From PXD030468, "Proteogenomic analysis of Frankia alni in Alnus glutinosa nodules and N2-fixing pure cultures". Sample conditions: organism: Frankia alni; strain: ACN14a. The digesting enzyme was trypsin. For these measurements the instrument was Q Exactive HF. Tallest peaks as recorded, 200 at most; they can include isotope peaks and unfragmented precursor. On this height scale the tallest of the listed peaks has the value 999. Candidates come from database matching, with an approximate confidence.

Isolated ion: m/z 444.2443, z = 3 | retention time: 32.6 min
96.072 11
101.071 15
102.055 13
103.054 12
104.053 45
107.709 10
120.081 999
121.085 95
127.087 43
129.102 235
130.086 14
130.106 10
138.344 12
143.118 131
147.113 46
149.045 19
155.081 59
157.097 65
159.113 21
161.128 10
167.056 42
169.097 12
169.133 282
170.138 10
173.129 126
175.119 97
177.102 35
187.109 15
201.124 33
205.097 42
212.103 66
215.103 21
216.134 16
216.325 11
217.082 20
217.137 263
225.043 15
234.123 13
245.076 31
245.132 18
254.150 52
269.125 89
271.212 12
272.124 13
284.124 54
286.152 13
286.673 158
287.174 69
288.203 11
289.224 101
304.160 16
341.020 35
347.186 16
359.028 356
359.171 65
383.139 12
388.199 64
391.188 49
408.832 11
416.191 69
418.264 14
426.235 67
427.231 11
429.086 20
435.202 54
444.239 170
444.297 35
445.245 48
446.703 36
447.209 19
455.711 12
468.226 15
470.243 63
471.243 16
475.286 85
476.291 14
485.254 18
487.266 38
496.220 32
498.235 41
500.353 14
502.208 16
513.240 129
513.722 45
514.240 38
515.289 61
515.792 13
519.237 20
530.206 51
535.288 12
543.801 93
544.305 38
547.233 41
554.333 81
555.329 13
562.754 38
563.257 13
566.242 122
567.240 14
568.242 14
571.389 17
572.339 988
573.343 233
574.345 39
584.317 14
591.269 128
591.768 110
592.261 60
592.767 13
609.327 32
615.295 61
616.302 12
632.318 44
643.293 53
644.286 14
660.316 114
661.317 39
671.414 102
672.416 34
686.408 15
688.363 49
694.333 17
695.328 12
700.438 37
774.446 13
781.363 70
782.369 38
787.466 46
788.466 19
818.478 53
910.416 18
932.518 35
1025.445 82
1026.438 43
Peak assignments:
* 147.113 = y1
* 289.224 = y2
* 418.264 = y3
* 475.286 = y4
* 572.339 = y5
* 286.673 = y5(2+)
* 671.414 = y6
* 818.478 = y7
* 932.518 = y8
* 515.289 = y9(2+)
* 543.801 = y10(2+)
* 245.132 = b2
* 660.316 = b6
* 129.102 = y1-18
* 130.086 = y1-17
* 271.212 = y2-18
* 201.124 = y3-17(2+)
* 554.333 = y5-18
* 535.288 = y10-17(2+)
* 496.220 = b5-17
* 643.293 = b6-17
* 217.137 = a2
* 632.318 = a6
* 127.087 = internal GP-28
* 155.081 = internal GP
* 212.103 = internal PN
* 254.150 = internal VPG
* 269.125 = internal GPN
* 284.124 = internal PGE
* 359.171 = internal PNF
* 416.191 = internal GPNF
* 426.235 = internal PGEK[Methyl]
* 102.055 = E immonium
* 104.053 = M immonium
* 120.081 = F immonium
* 121.085 = F immonium 13C
* 130.106 = y1-18 13C
* 287.174 = y5(2+) 13C
* 476.291 = y4 13C
* 515.792 = y9(2+) 13C
* 544.305 = y10(2+) 13C
* 573.343 = y5 13C
* 574.345 = y5 13C2
* 661.317 = b6 13C
* 672.416 = y6 13C
Interpretation: IMGPNFVPGEK[Methyl]K (confidence 90%)
Mods: methylation on K11
Calculated mass: 1329.7115 Da
Bond coverage: 10 of 11
Measured neutral mass: 1329.711 Da